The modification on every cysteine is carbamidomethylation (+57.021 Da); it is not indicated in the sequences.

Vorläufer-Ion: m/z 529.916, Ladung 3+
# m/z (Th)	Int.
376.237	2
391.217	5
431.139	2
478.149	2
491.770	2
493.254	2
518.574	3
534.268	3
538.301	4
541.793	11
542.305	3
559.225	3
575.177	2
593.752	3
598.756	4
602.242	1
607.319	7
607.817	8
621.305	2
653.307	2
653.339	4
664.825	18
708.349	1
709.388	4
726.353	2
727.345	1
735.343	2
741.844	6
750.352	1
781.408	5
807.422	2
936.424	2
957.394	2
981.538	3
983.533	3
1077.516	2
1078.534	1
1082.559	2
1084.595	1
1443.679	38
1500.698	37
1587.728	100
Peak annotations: 538.301: y_4, 781.408: y_6 +KD, 391.217: y_6 2+, 981.538: y_8 +SL, 541.793: y_9 2+ +T, 607.319: y_10 2+ +M, 664.825: y_11 2+ +D, 1443.679: y_12 +D, 1500.698: y_13 +G, 741.844: y_13-H2O 2+, 1587.728: precursor, 607.817: y_10 2+ 13C
Best match: SGDDMTSLKDYVTR, 99%
Mods: none
Calculated mass: 1586.7246 Da
Share of listed intensity explained: 78%
Neutral mass: 1586.726 Da

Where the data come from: The sample derives from Nicotiana benthamiana. Protease used: trypsin.